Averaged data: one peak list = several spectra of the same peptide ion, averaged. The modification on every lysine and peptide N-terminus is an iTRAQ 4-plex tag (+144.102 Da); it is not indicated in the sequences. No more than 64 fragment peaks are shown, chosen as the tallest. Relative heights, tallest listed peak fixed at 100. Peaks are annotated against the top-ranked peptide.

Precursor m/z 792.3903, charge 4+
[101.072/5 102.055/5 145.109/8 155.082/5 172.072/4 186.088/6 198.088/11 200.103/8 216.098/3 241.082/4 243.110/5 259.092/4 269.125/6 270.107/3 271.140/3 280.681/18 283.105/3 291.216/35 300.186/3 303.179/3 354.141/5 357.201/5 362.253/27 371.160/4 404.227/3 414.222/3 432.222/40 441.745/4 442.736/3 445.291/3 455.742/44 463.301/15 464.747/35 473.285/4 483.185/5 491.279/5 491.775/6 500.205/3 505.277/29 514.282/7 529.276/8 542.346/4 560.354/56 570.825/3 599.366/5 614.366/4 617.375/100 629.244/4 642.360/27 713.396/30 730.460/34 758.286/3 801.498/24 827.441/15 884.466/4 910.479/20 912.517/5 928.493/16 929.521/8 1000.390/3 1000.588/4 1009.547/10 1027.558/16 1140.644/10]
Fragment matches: 291.216 -> y1, 362.253 -> y2, 463.301 -> y3, 560.354 -> y4, 280.681 -> y4^2+, 617.375 -> y5, 730.460 -> y6, 801.498 -> y7, 1000.588 -> y9, 303.179 -> b2, 432.222 -> b3, 529.276 -> b4, 642.360 -> b5, 713.396 -> b6, 827.441 -> b7, 928.493 -> b8, 1027.558 -> b9, 1140.644 -> b10, 445.291 -> y3-18, 542.346 -> y4-18, 599.366 -> y5-18, 300.186 -> y5-18^2+, 910.479 -> b8-18, 1009.547 -> b9-18, 404.227 -> a3, 614.366 -> a5, 155.082 -> internal GP, 172.072 -> internal GN, 186.088 -> internal AN, 198.088 -> internal NT-18, 200.103 -> internal AQ, 216.098 -> internal NT, 241.082 -> internal EE-18, 243.110 -> internal GNA, 259.092 -> internal EE, 271.140 -> internal AQA, 101.072 -> imm. Q, 102.055 -> imm. E, 145.109 -> whole tag
Putative peptide: SAEPLANTVLAS(ph)ETEEEGNAQALGPTAK
Confidence in the match: 0.70
Close rivals: SAEPLANTVLASET(ph)EEEGNAQALGPTAK - 0.25
Protein match: Treacle protein (Tcof1, O08784); Location: 158-185; Organism: Mus musculus

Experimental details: Organism: Mus musculus. Note that fragmentation was by HCD.